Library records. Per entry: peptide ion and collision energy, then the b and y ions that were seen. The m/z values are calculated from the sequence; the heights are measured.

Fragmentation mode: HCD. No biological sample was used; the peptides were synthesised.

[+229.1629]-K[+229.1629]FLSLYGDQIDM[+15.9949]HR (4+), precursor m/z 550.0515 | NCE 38
(156.593 1) = y2++
(175.119 31) = y1
(230.110 3) = y3++
(287.624 3) = y4++
(294.218 5) = b1++
(312.178 11) = y2
(344.166 3) = y5++
(367.752 11) = b2++
(408.195 1) = y6++
(424.294 24) = b3++
(459.213 12) = y3
(467.810 100) = b4++
(494.219 1) = y8++
(524.352 94) = b5++
(574.240 32) = y4
(587.428 3) = b1
(605.884 27) = b6++
(634.394 22) = b7++
(687.324 12) = y5
(691.908 67) = b8++
(734.497 1) = b2
(755.937 11) = b9++
(815.383 2) = y6
(847.581 1) = b3
(934.613 3) = b4
(987.431 1) = y8
(1047.697 2) = b5

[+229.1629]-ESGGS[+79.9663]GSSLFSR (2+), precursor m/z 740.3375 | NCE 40
(175.119 100) = y1
(262.151 17) = y2
(359.213 69) = b1
(409.219 20) = y3
(446.245 25) = b2
(503.266 16) = b3
(522.303 10) = y4
(560.288 20) = b4
(609.336 13) = y5
(753.389 20) = y7

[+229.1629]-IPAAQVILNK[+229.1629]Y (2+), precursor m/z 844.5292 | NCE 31
(343.254 100) = b1
(440.307 2) = b2
(511.344 5) = b3
(539.339 8) = y2
(582.381 6) = b4
(653.382 17) = y3
(673.406 16) = y10++
(710.440 8) = b5
(753.992 14) = b10++
(766.466 23) = y4
(809.508 9) = b6
(879.550 20) = y5
(922.592 8) = b7
(978.619 10) = y6
(1035.676 5) = b8
(1106.677 7) = y7
(1149.719 3) = b9
(1177.714 5) = y8
(1248.751 3) = y9
(1345.804 99) = y10

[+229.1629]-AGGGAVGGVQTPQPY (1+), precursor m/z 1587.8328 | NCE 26
(279.134 6) = y2
(301.207 2) = b1
(358.229 1) = b2
(415.250 1) = b3
(472.272 2) = b4
(504.245 11) = y4
(543.309 10) = b5
(605.293 5) = y5
(642.377 28) = b6
(699.399 9) = b7
(733.352 2) = y6
(756.420 10) = b8
(855.489 33) = b9
(946.463 4) = y9
(983.547 37) = b10
(1045.531 2) = y10
(1084.595 100) = b11
(1173.590 1) = y12
(1287.633 3) = y14
(1309.706 31) = b13

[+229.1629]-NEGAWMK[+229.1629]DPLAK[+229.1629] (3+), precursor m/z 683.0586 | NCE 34
(344.213 2) = b1
(376.276 9) = y1
(447.313 6) = y2
(473.256 5) = b2
(530.277 1) = b3
(560.397 1) = y3
(565.371 2) = y6++
(601.314 3) = b4
(630.891 2) = y7++
(638.350 7) = b7++
(657.450 57) = y4
(695.863 100) = b8++
(723.931 2) = y8++
(772.477 3) = y5
(787.394 3) = b5
(787.960 5) = y10++
(800.932 3) = b10++
(836.450 3) = b11++
(852.481 2) = y11++
(918.434 2) = b6